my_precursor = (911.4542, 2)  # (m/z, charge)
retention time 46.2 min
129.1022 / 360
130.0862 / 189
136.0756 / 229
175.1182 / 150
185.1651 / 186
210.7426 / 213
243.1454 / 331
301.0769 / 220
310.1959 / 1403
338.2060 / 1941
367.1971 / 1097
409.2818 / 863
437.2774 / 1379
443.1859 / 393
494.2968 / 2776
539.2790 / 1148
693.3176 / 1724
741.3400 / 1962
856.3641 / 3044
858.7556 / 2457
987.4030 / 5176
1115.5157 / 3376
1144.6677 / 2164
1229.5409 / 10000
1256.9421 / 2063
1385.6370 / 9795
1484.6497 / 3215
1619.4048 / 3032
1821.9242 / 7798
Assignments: 129.1022: y1-H2O | 130.0862: y1-NH3 | 136.0756: immonium Y | 243.1454: int. NK | 338.2060: b3 | 367.1971: y3 | 409.2818: a4 | 437.2774: b4 | 494.2968: b5 | 539.2790: y5 | 693.3176: y13++ | 741.3400: y7 | 856.3641: y8 | 987.4030: y9 | 1115.5157: y10 | 1229.5409: y11 | 1385.6370: y13
Call: [Gln->pyro-Glu]-QLIVGVNKMDSDTAGYK 0.99
Modified residues: cyclisation to pyroglutamate on the N-terminus; Monoisotopic mass: 1820.8979 Da; Intensity explained: 66%; Bond coverage: 10 of 16; Observed mass: 1820.894 Da

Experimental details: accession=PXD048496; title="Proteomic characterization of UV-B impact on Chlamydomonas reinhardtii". The sample was prepared from Chlamydomonas reinhardtii. Sample details: material: cells, membrane-enriched pellet; treatment: UV-B; time: 16 h; medium: High Salt Medium. Digestion was done with trypsin. Data acquired on Q Exactive HF.